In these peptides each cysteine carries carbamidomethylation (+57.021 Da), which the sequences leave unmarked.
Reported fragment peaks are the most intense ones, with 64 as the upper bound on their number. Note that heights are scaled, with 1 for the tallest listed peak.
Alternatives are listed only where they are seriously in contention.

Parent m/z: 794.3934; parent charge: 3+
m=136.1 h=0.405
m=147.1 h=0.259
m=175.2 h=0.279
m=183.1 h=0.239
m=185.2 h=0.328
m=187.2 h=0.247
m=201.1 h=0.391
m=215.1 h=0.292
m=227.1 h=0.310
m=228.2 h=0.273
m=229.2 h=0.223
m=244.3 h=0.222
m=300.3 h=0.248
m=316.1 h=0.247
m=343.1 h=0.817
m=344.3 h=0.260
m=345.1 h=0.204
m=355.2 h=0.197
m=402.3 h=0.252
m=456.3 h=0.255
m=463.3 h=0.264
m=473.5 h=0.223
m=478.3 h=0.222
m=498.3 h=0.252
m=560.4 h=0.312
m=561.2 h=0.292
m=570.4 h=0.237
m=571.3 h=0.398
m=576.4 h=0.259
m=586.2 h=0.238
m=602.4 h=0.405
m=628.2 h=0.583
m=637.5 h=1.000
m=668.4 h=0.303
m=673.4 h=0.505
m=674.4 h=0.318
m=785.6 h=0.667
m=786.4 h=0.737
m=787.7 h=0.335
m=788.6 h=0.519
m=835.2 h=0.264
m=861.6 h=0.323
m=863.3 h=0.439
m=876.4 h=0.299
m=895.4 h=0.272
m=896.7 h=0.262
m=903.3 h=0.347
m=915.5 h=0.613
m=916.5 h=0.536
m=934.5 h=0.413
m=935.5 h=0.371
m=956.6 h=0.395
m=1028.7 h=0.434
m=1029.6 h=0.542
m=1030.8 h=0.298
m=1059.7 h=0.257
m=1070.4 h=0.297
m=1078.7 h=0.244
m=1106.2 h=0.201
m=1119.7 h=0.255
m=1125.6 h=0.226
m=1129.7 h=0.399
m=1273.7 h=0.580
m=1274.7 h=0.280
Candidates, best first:
1. (+26)-NSDIDPQEAQQTLEIAEANLR, probability 85%
2. something else, probability 15%
Modified residues: an acetaldehyde adduct on the N-terminus
Theoretical neutral mass: 2380.1506 Da
Precursor error: +3.2 ppm
Bond coverage: 11 of 20
Order taken from the database: N1-D3, I4-D5, P6-E8, A9-Q11, E17-A18, N19-L20
Interpreted peaks: 175.2 [y1] | 343.1 [b3] | 402.3 [y3] | 456.3 [b4 or y4-NH3] | 463.3 [b8²⁺] | 571.3 [b5] | 602.4 [y5] | 668.4 [b12-H2O²⁺ or b6] | 673.4 [y6] | 786.4 [y7] | 788.6 [precursor-H2O³⁺] | 915.5 [y8] | 1028.7 [y9] | 1129.7 [y10]

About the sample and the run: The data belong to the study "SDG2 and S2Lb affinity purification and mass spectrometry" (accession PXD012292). The specimen is from Arabidopsis thaliana. Sample conditions: material: seedlings; time: 10 days old. Cleavage enzyme: trypsin. MS/MS acquired on Orbitrap Fusion. The fragment scans are low resolution (about ±0.5 m/z).